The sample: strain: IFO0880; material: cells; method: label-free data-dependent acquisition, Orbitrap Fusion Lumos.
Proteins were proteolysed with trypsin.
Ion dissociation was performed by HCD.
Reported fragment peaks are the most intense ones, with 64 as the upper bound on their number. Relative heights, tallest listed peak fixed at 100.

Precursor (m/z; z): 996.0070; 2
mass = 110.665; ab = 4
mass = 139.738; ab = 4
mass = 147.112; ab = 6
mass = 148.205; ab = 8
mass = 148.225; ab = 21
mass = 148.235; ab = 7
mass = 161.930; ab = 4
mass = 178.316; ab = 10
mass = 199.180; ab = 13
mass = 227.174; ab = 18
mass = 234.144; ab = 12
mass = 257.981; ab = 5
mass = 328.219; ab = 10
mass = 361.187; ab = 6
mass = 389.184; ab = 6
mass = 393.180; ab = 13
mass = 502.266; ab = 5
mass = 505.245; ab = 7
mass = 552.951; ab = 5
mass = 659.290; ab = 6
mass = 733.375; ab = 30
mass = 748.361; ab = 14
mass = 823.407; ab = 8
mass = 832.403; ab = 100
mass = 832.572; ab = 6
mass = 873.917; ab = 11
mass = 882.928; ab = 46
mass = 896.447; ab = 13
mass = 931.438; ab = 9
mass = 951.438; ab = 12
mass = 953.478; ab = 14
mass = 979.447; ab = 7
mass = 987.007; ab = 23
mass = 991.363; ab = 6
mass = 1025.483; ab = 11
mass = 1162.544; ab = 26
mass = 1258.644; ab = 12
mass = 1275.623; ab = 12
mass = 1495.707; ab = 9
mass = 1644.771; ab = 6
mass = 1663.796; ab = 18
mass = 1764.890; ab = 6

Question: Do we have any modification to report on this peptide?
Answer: Negative.

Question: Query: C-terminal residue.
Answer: Lysine [K].

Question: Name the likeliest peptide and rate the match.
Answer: ILTPAGYLHEYPSSDLSK (very high)

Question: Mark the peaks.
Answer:
mz,ion
147.112,y_1 +K
234.144,y_2 +S
733.375,y_7
896.447,y_8 +Y
1025.483,y_9 +E
1162.544,y_10 +H
1275.623,y_11 +L
1495.707,y_13 +GY
748.361,y_13^2+
1663.796,y_15 +PA
832.403,y_15^2+
882.928,y_16^2+ +T
227.174,b_2 +IL
328.219,b_3 +T
1258.644,b_11
1644.771,b_15
823.407,y_15-H2O^2+
873.917,y_16-H2O^2+
199.180,a_2
987.007,precursor-H2O^2+
389.184,int PAGY
502.266,int PAGYL

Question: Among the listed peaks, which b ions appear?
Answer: b2, b3, b11 and b15.

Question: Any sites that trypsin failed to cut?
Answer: Count: 0.